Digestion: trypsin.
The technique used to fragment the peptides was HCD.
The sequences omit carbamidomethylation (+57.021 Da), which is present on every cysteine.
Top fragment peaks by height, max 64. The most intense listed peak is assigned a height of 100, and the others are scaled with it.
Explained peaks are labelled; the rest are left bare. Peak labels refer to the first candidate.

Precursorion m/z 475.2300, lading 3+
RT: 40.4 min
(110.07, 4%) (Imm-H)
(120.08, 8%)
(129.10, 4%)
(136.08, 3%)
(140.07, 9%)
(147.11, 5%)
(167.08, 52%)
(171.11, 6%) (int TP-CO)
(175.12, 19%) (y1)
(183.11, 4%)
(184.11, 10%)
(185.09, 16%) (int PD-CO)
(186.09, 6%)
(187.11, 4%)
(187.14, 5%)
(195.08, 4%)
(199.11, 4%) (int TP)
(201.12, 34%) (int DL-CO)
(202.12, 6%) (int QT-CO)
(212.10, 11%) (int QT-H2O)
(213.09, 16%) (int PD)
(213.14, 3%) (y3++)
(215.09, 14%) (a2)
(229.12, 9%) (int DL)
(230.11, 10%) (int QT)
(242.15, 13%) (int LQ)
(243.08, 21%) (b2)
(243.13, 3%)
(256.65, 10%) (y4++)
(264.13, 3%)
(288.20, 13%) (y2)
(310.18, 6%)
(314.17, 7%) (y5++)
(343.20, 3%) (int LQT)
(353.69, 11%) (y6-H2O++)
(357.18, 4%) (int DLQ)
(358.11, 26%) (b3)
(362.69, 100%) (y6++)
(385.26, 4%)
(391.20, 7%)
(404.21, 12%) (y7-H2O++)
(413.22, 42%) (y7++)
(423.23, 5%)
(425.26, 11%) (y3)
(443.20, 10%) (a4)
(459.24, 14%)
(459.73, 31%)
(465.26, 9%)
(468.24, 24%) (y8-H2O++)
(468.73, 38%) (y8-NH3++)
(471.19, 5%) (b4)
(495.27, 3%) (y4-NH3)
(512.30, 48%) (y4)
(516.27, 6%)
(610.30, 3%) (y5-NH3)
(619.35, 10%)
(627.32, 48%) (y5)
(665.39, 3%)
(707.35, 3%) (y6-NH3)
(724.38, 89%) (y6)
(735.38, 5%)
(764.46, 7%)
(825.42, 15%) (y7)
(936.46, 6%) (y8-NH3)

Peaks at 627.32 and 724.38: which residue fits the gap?
For a gap of 97.06, the match is proline (P), with residue mass 97.05.

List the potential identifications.
1. (-17.03)-QMDLQTPDSHLR	firm, 99%

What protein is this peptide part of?
Pleckstrin homology domain-containing family O member 1 (PLEKHO1, Q53GL0), residues 385 to 396.